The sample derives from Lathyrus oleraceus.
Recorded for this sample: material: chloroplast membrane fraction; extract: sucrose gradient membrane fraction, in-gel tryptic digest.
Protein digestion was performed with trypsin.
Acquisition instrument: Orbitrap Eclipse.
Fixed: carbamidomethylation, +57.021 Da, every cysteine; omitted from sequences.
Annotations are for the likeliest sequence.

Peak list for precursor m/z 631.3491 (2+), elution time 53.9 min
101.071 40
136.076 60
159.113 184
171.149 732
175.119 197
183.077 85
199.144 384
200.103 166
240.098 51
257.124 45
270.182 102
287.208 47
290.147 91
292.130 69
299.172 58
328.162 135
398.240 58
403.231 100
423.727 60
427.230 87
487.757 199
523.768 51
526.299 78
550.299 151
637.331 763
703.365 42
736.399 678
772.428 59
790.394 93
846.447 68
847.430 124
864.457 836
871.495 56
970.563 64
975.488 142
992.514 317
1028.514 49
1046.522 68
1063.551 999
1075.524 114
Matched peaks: 175.119 (y1 +R) | 290.147 (y2 +D) | 403.231 (y3 +I) | 550.299 (y4 +F) | 637.331 (y5 +S) | 736.399 (y6 +V) | 864.457 (y7 +Q) | 992.514 (y8 +Q) | 1063.551 (y9 +A) | 199.144 (b2 +VV) | 270.182 (b3 +A) | 398.240 (b4 +Q) | 526.299 (b5 +Q) | 846.447 (y7-18) | 847.430 (y7-17) | 423.727 (y7-18^2+) | 975.488 (y8-17) | 487.757 (y8-18^2+) | 1046.522 (y9-17) | 523.768 (y9-17^2+) | 171.149 (a2) | 200.103 (int(AQ)) | 257.124 (int(QQ)) | 299.172 (int(VAQ)) | 328.162 (int(AQQ)) | 427.230 (int(VAQQ)) | 101.071 (Q immonium)
Best candidate: VVAQQVSFIDR - firm, 99%
Formula: C56H92N16O17
Precursor error: +0.8 ppm
Share of listed intensity explained: 87%
Source protein: Uncharacterized protein (KIW84_061605, A0A9D4W4R7)
Taxon: Pisum sativum
Measured neutral mass: 1260.684 Da
Order not shown by the fragments: none